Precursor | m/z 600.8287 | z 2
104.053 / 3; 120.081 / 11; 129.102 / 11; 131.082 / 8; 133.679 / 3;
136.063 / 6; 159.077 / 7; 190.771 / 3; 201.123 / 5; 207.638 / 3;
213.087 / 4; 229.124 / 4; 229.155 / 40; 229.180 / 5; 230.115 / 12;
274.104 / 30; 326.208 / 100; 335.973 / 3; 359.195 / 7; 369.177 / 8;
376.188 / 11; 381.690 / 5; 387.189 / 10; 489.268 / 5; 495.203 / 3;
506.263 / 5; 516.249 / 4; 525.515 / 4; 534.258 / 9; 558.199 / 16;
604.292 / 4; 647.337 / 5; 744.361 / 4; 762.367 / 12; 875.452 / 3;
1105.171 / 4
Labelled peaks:
y2+ +PL 229.155
y3+ +P 326.208
b2+ +SA 159.077
b3+ +D 274.104
b4+ +L 387.189
b5+ +F 534.258
b6+ +I 647.337
b7+ +D 762.367
b8+ +L 875.452
b4-H2O+ 369.177
b5-H2O+ 516.249
b7-H2O+ 744.361
a2+ 131.082
a4+ 359.195
a5+ 506.263
internal DLF 376.188
internal DLFI 489.268
imm F 120.081
Best match: SADLFIDLPPL (confidence 0.99)
Calculated monoisotopic mass: 1199.6438 Da
Bond coverage: 8 of 10
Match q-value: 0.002
Observed mass: 1199.643 Da

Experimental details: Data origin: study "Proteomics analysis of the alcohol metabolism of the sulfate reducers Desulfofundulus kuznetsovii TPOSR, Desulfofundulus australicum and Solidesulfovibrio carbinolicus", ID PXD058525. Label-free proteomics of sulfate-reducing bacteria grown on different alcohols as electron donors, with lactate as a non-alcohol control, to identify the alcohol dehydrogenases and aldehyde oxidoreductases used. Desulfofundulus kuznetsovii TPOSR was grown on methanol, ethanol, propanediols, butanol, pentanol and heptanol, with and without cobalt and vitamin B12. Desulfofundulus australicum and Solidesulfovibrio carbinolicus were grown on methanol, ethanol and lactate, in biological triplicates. Recorded for this sample: organism: Desulfofundulus kuznetsovii; strain: TPOSR; material: cells; genotype: wild type; treatment: electron donor: lactate (control); dose: 20 mM; time: mid-exponential phase; setting: 55 °C. Proteolysis: trypsin. Note that the data were acquired on Orbitrap Exploris 480 with HCD fragmentation.